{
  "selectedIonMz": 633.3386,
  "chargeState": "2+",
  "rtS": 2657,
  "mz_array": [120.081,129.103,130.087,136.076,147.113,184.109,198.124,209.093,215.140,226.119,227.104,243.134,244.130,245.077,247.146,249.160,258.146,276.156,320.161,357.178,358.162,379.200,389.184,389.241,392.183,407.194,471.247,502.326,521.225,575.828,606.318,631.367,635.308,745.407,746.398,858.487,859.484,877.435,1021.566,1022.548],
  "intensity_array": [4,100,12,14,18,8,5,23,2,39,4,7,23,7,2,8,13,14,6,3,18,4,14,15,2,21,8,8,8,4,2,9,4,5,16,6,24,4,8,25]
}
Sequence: DKYIN[Deamidated]ELLEK
Certainty: almost certain
PTMs: deamidation on N5 | Formula: C57H92N12O20 | Precursor error: +6.0 ppm | Intensity explained: 84% | Bonds covered: 9 of 9 | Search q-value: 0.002 | Protein: PH domain-containing protein DDB_G0275795 (DDB_G0275795, Q1ZXL0) | Location: 636-645 | Protein's organism: Dictyostelium discoideum | Stretches of unproven order: none
Marked peaks: 147.113 = y1, 276.156 = y2, 389.241 = y3, 502.326 = y4, 631.367 = y5, 746.398 = y6, 859.484 = y7, 1022.548 = y8, 575.828 = y9 2+, 244.130 = b2, 407.194 = b3, 635.308 = b5, 877.435 = b7, 129.103 = y1-H2O, 130.087 = y1-NH3, 258.146 = y2-H2O, 226.119 = b2-H2O, 227.104 = b2-NH3, 389.184 = b3-H2O, 379.200 = a3, 215.140 = int. EL-CO, 243.134 = int. EL, 245.077 = int. N[Deamidated]E, 358.162 = int. IN[Deamidated]E, 392.183 = int. YIN[Deamidated], 471.247 = int. IN[Deamidated]EL, 521.225 = int. YIN[Deamidated]E, 136.076 = Imm-Y

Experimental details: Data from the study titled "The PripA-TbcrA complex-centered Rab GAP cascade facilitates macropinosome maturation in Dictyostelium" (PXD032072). The material is from Dictyostelium discoideum. Peptides were produced with trypsin as the protease. The spectra come from Q Exactive, and fragmentation was by HCD.